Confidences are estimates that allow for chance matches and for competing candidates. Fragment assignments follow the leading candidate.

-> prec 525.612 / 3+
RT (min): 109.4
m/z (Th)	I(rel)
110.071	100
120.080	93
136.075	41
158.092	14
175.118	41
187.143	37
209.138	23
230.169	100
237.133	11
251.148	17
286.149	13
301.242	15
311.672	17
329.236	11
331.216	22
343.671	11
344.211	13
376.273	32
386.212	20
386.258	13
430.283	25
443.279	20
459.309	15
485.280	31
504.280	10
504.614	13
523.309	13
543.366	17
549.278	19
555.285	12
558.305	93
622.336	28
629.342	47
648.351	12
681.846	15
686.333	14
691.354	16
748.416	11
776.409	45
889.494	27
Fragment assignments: 110.071 = immonium H, 120.080 = immonium F, 158.092 = y1-NH3, 175.118 = y1, 209.138 = int HV-CO, 230.169 = cleaved tag, 237.133 = int HV, 251.148 = int LH, 286.149 = y2-NH3, 301.242 = a1, 311.672 = y5-CH4SO^2, 329.236 = b1, 343.671 = y5^2, 386.212 = y3-CH4SO, 443.279 = b2, 485.280 = y4-CH4SO, 504.280 = precursor-CH4SO^3, 504.614 = precursor-CH4SO^3 iso1, 549.278 = y4, 558.305 = b3, 622.336 = y5-CH4SO, 629.342 = b4, 686.333 = y5, 748.416 = a5, 776.409 = b5, 889.494 = b6
Putative peptide: [+229.1629]-VNDAFLHVM[+15.9949]QR
Assignment confidence: 99%
Elemental formula: C66[13C]4H112N19[15N]O19S
Calculated monoisotopic mass: 1573.8238 Da
Share of listed intensity explained: 75%
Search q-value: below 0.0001
Residues whose order the peaks leave open: V8-Q10

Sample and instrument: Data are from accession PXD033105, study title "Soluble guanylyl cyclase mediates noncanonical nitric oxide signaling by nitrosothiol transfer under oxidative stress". Species in the dataset: Mus musculus and Rattus norvegicus. The protease here was trypsin. Spectrometer: Q Exactive HF.